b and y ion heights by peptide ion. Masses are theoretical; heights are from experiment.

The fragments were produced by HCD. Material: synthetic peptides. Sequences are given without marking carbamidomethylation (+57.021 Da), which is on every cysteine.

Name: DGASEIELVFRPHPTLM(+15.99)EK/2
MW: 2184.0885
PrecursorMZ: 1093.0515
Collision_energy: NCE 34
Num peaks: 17
147.113 435 y(1)
173.056 410 b(2)
244.093 538 b(3)
276.155 333 y(2)
331.125 435 b(4)
423.191 512 y(3)
460.167 692 b(5)
536.275 282 y(4)
573.251 282 b(6)
702.294 487 b(7)
734.375 999 y(6)
815.378 359 b(8)
825.418 461 b(15)^2+
881.960 359 b(16)^2+
955.477 256 b(17)^2+
1217.616 359 b(11)
1451.728 512 b(13)

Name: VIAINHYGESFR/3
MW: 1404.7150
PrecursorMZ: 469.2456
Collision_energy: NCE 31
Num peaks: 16
175.119 80 y(1)
213.160 210 b(2)
284.197 30 b(3)
322.187 20 y(2)
409.219 120 y(3)
448.206 390 y(7)^2+
505.228 420 y(8)^2+
538.262 40 y(4)
561.770 180 y(9)^2+
595.283 559 y(5)
597.289 999 y(10)^2+
653.831 210 y(11)^2+
758.347 689 y(6)
895.406 290 y(7)
1009.449 280 y(8)
1122.533 20 y(9)

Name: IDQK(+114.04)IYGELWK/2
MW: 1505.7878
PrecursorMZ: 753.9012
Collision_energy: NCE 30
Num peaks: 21
147.113 190 y(1)
229.118 90 b(2)
333.192 340 y(2)
357.177 120 b(3)
446.276 170 y(3)
575.319 60 y(4)
575.816 90 y(8)^2+
599.315 370 b(4)
632.340 529 y(5)
639.846 160 y(9)^2+
697.359 300 y(10)^2+
712.399 180 b(5)
795.404 999 y(6)
875.462 90 b(6)
908.488 789 y(7)
1061.526 70 b(8)
1150.625 320 y(8)
1174.610 70 b(9)
1278.684 50 y(9)
1360.690 20 b(10)
1393.711 80 y(10)

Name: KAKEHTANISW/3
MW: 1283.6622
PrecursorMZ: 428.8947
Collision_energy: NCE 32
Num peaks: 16
200.139 200 b(2)
205.097 909 y(1)
292.129 310 y(2)
328.234 40 b(3)
348.195 40 b(6)^2+
383.714 160 b(7)^2+
405.213 30 y(3)
414.704 20 y(7)^2+
440.735 999 b(8)^2+
457.277 20 b(4)
497.277 190 b(9)^2+
540.793 80 b(10)^2+
594.336 110 b(5)
695.383 60 b(6)
766.421 110 b(7)
880.464 250 b(8)

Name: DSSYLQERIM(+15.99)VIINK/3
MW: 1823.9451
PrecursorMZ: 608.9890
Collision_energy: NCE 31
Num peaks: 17
147.113 130 y(1)
203.066 230 b(2)
244.166 10 y(4)^2+
261.156 350 y(2)
290.098 90 b(3)
374.240 200 y(3)
453.162 30 b(4)
487.324 80 y(4)
501.810 110 y(8)^2+
566.331 300 y(9)^2+
586.392 50 y(5)
630.361 789 y(10)^2+
686.903 999 y(11)^2+
733.428 60 y(6)
768.434 430 y(12)^2+
811.950 470 y(13)^2+
855.466 30 y(14)^2+

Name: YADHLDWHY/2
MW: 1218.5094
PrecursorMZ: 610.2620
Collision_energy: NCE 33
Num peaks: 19
182.081 130 y(1)
235.108 250 b(2)
319.140 889 y(2)
350.135 120 b(3)
435.698 470 y(6)^2+
487.194 380 b(4)
493.212 330 y(7)^2+
505.219 500 y(3)
519.725 320 b(8)^2+
528.730 519 y(8)^2+
600.278 300 b(5)
620.246 350 y(4)
715.305 999 b(6)
733.330 420 y(5)
870.389 230 y(6)
901.384 340 b(7)
985.416 240 y(7)
1038.443 70 b(8)
1056.453 110 y(8)

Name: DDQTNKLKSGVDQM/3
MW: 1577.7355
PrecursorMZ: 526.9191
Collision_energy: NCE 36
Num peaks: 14
150.058 999 y(1)
231.061 370 b(2)
278.117 30 y(2)
359.120 160 b(3)
460.167 120 b(4)
515.762 40 b(9)^2+
544.273 60 b(10)^2+
560.295 20 y(10)^2+
574.210 20 b(5)
593.807 100 b(11)^2+
651.320 420 b(12)^2+
702.305 30 b(6)
715.350 50 b(13)^2+
815.389 120 b(7)

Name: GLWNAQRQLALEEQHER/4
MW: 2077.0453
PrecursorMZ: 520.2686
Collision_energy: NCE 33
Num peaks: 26
171.113 210 b(2)
175.119 669 y(1)
221.114 60 y(3)^2+
304.162 290 y(2)
349.664 50 y(5)^2+
357.192 20 b(3)
414.186 80 y(6)^2+
418.214 40 y(10)^3+
441.220 539 y(3)
470.248 120 y(11)^3+
470.728 120 y(7)^2+
471.235 50 b(4)
536.613 50 y(13)^3+
569.279 509 y(4)
574.627 40 y(14)^3+
698.322 779 y(5)
704.868 80 y(11)^2+
768.898 140 y(12)^2+
804.416 470 y(13)^2+
827.364 999 y(6)
861.438 609 y(14)^2+
940.448 609 y(7)
952.474 70 b(16)^2+
1011.485 360 y(8)
1124.569 80 y(9)
1252.628 60 y(10)

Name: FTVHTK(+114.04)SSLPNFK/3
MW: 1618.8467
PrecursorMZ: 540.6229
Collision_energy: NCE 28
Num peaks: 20
147.113 110 y(1)
249.123 190 b(2)
253.142 70 y(4)^2+
294.181 60 y(2)
408.224 60 y(3)
414.722 90 b(6)^2+
458.238 60 b(7)^2+
485.251 50 b(4)
501.754 50 b(8)^2+
505.277 839 y(4)
558.296 60 b(9)^2+
568.309 110 y(9)^2+
618.361 160 y(5)
636.838 330 y(10)^2+
686.373 939 y(11)^2+
705.393 190 y(6)
736.896 999 y(12)^2+
792.425 340 y(7)
1034.563 50 y(8)
1135.611 90 y(9)

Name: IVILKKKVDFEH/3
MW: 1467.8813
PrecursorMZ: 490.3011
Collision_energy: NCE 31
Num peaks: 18
156.077 430 y(1)
213.160 370 b(2)
285.119 30 y(2)
326.244 50 b(3)
387.693 20 y(6)^2+
412.310 10 b(7)^2+
432.188 80 y(3)
451.740 30 y(7)^2+
515.788 200 y(8)^2+
547.215 60 y(4)
572.330 300 y(9)^2+
628.872 999 y(10)^2+
646.283 70 y(5)
657.413 20 b(11)^2+
678.406 350 y(11)^2+
774.378 70 y(6)
902.473 80 y(7)
1030.568 30 y(8)